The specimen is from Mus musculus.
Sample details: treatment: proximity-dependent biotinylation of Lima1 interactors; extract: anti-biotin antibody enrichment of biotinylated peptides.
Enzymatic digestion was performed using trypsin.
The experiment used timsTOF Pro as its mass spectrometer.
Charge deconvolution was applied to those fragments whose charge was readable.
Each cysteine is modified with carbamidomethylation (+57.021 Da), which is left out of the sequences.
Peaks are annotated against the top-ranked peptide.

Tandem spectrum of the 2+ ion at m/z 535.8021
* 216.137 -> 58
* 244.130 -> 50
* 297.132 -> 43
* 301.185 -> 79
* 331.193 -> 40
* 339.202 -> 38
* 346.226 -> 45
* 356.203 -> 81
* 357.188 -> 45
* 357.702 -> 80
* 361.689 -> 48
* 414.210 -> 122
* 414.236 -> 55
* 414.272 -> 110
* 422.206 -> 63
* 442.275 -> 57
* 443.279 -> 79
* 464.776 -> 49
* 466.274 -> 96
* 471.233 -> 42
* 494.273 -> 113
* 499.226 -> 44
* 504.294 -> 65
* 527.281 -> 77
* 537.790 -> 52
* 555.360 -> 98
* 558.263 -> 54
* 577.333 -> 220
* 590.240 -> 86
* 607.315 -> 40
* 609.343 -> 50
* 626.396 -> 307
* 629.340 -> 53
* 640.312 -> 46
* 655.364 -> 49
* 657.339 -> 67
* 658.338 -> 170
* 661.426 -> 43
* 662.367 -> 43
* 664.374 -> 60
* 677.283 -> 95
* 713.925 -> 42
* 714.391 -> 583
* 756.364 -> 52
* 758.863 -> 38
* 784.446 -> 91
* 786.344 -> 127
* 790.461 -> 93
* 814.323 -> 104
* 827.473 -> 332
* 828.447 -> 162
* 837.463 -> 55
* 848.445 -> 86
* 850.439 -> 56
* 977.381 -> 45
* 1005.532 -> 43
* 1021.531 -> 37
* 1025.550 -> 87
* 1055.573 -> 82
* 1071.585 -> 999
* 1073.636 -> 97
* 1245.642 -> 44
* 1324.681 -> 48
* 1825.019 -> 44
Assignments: 216.137 a3 | 244.130 b3 | 301.185 y3 | 339.202 b4-H2O | 357.702 y6++ | 414.210 internal-LHY | 414.236 y7++ | 414.272 y4 | 466.274 a5 | 471.233 internal-HYLG | 494.273 b5 | 527.281 parent-NH3++ | 577.333 y5 | 629.340 a6 | 657.339 b6 | 714.391 y6 | 827.473 y7
Possible identities:
#1 SGVLHYLGPK	confident, 99%
PTMs: none; Calculated monoisotopic mass: 1069.5920 Da; Mass error: -2.2 ppm; Share of listed intensity explained: 34%; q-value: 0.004; From protein: Gem (Nuclear organelle) associated protein 4 (Gemin4, Q6P6L6); Residues: 500-509; Precursor neutral mass: 1069.590 Da; Cleavage: one end was not made by the enzyme